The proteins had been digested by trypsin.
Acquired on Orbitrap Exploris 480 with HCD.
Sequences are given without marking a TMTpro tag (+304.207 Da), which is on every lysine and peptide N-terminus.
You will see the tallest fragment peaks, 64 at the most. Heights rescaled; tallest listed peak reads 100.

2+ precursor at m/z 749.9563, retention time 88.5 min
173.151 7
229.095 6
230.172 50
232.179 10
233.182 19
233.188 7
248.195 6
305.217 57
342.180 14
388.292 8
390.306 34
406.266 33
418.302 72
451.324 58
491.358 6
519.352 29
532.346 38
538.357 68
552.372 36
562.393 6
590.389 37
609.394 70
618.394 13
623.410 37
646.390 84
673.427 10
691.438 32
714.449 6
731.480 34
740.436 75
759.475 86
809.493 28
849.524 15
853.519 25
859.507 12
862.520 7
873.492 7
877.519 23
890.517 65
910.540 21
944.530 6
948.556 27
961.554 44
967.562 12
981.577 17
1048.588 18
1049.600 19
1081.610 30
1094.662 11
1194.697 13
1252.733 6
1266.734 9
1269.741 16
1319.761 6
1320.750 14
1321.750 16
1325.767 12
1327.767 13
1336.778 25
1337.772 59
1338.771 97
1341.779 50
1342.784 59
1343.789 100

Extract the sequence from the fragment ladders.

Precursor neutral mass is 1497.898 Da (m/z 749.9563, charge state 2+).

y ions, from the C-terminus, starting at water plus a proton (19.018):
y1 451.324: +432.306 = K(+304.21)
y2 538.357: +87.033 = S
y3 609.394: +71.037 = A
y4 740.436: +131.042 = M
y5 853.519: +113.083 = L/I
y6 967.562: +114.043 = N
y7 1081.610: +114.048 = N
Final y -> MH+: 417.30 = L/I with the terminal +304.21

b series, reading in from the N-terminus, initial value a proton (1.007):
b1 418.302: +417.295 = L/I with the terminal +304.21
b2 532.346: +114.044 = N
b3 646.390: +114.044 = N
b4 759.475: +113.085 = L/I
b5 890.517: +131.042 = M
b6 961.554: +71.037 = A
b7 1048.588: +87.034 = S
Delta mass, final b ion to full peptide (MH+ minus water): 432.31 = K(+304.21)

Peptide: LNNLMASK | calculated mass: 1497.883 Da. Telling L from I takes more than these masses.

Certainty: 99%
Peaks accounted for:
internal NN	229.10
whole tag	305.22
internal NNL	342.18
a1	390.31
b1	418.30
y1	451.32
b2	532.35
y2	538.36
y3	609.39
a3	618.39
b3	646.39
a4	731.48
y4	740.44
b4	759.48
y5	853.52
a5	862.52
b5-NH3	873.49
b5	890.52
b6-NH3	944.53
b6	961.55
y6	967.56
b7	1048.59
b7 M+1	1049.60
y7	1081.61